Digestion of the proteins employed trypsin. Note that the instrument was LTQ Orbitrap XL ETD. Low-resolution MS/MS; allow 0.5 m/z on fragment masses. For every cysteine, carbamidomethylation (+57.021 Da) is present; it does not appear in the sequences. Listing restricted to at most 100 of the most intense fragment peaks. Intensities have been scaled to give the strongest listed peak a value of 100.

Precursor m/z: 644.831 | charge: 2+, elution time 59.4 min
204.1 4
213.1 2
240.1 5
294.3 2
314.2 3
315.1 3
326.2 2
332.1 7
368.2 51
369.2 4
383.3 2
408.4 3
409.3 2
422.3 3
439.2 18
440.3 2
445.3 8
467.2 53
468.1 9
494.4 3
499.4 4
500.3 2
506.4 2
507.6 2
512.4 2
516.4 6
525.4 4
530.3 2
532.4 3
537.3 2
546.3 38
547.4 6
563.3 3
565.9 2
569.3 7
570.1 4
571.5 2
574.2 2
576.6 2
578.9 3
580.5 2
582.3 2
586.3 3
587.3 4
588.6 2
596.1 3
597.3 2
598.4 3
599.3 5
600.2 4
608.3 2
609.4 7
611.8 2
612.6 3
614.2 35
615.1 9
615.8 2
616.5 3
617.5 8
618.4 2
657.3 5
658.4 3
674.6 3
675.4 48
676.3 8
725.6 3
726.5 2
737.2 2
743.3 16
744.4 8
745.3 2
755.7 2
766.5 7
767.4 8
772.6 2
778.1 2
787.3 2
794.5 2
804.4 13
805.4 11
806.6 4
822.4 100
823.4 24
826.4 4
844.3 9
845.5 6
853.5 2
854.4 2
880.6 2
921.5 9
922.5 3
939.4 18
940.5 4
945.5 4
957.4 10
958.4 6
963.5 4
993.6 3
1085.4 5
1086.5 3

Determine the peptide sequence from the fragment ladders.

Precursor at m/z 644.831 and 2+, hence neutral mass 1287.647 Da.

y series, C-terminal residue first, counted from water plus a proton (19.018):
y2 204.1: +185.1 = a gap consistent with A + N, or G + K/Q
y3 332.1: +128.0 = K/Q
y4 445.3: +113.2 = L/I
y5 546.3: +101.0 = T
y6 675.4: +129.1 = E
y7 822.4: +147.0 = F
y8 921.5: +99.1 = V
Mass difference, last y ion to MH+: 367.2 = a gap that this step does not resolve

From the N-terminus, the b series, with one proton (1.007) as its origin:
b ion 240.1: +239.1 = a gap that this step does not resolve
b ion 368.2: +128.1 = K/Q
b ion 467.2: +99.0 = V
b ion 614.2: +147.0 = F
b ion 743.3: +129.1 = E
b ion 844.3: +101.0 = T
b ion 957.4: +113.1 = L/I
End of the b ladder to MH+ - H2O: 313.2 = a gap that this step does not resolve

That gives [gap 239.1](K/Q)VFETL(K/Q)[gap 185.1]; these steps do not settle the rest. Read L as L or I.

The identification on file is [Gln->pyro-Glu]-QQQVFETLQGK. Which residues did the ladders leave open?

[Gln->pyro-Glu]-QQ accounts for the 239.1 gap (calc. 239.091).
GK accounts for the 185.1 gap (calc. 185.116).
The whole peptide comes to 1287.646 Da, against 1287.647 measured.

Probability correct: 99%
Fragment annotation: 822.4 -> y7; 467.2 -> b4; 368.2 -> b3; 675.4 -> y6; 546.3 -> y5; 614.2 -> b5; 823.4 -> y7 M+1; 439.2 -> a4; 939.4 -> b8-H2O; 743.3 -> b6; 804.4 -> y7-H2O; 957.4 -> b8; 921.5 -> y8; 844.3 -> b7; 468.1 -> b4 M+1; 615.1 -> b5 M+1; 445.3 -> y4; 676.3 -> y6 M+1; 744.4 -> b6 M+1; 332.1 -> y3; 845.5 -> b7 M+1; 958.4 -> b8 M+1; 547.4 -> y5 M+1; 240.1 -> b2; 826.4 -> b7-H2O; 204.1 -> y2; 369.2 -> b3 M+1; 586.3 -> a5; 315.1 -> y3-NH3; 922.5 -> y8 M+1; 314.2 -> y3-H2O; 597.3 -> b5-NH3